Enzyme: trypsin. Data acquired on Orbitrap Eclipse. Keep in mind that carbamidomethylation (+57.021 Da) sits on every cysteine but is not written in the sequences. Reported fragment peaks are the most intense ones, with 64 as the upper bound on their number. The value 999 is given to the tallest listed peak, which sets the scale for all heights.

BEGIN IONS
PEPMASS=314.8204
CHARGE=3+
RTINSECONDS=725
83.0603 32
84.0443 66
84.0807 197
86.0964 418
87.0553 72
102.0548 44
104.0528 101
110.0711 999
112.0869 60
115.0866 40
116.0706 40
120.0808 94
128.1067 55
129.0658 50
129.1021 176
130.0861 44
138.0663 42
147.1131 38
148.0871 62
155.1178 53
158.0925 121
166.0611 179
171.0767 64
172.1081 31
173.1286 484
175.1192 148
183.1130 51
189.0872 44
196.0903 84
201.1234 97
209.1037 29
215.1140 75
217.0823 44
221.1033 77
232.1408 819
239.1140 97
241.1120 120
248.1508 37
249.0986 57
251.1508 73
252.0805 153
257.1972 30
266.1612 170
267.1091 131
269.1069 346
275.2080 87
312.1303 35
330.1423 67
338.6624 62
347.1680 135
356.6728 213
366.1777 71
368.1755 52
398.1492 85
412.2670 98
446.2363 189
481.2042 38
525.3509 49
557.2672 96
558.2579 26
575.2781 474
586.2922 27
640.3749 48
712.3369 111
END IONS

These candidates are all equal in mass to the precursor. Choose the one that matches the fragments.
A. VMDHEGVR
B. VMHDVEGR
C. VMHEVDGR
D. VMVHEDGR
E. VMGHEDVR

VMHEVDGR, listed as C.

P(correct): 99%
Ion assignments: {"imm(E-H2O)": 84.04, "imm(E)": 102.05, "imm(M)": 104.05, "imm(H)": 110.07, "imm(R-NH3)": 112.09, "y1-NH3": 158.09, "y1": 175.12, "y2-NH3": 215.11, "y2": 232.14, "internal HE-CO": 239.11, "internal MH-CO": 241.11, "internal HE-H2O": 249.10, "internal HE": 267.11, "internal MH": 269.11, "y3-NH3": 330.14, "y3": 347.17, "y6^2": 356.67, "internal HEV": 366.18, "b3": 368.18, "internal MHE": 398.15, "y4": 446.24, "internal HEVD": 481.20, "y5-H2O": 557.27, "y5-NH3": 558.26, "y5": 575.28, "y6": 712.34}